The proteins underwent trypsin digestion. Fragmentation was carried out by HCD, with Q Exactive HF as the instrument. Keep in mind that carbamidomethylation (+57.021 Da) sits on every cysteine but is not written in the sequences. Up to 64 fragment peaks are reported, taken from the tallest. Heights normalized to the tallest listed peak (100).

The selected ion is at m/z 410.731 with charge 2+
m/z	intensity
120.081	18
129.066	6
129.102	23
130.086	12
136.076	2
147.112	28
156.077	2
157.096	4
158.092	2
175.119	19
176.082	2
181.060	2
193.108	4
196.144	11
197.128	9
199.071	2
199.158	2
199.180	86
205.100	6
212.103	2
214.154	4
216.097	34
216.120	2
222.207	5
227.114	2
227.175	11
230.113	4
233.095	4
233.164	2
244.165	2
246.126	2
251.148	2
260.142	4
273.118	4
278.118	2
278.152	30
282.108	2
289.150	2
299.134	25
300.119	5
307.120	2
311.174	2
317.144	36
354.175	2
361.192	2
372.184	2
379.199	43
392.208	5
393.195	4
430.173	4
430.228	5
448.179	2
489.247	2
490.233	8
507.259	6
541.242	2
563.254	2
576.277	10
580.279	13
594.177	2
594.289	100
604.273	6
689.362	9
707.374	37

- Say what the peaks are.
  129.102 (y1-H2O); 130.086 (y1-NH3); 147.112 (y1); 199.180 (a2); 205.100 (internal-TM-CO); 212.103 (internal-QT-H2O); 216.097 (internal-SQ); 227.175 (b2); 230.113 (internal-QT); 233.095 (internal-TM); 260.142 (y2-H2O); 278.152 (y2); 299.134 (internal-SQT-H2O); 317.144 (internal-SQT); 361.192 (y3-H2O); 379.199 (y3); 430.228 (internal-LSQT); 489.247 (y4-H2O); 490.233 (y4-NH3); 507.259 (y4); 576.277 (y5-H2O); 594.289 (y5); 689.362 (y6-H2O); 707.374 (y6)

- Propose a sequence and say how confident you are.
  - LLSQTMK (prob. 99%)

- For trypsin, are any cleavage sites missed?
  Count: 0.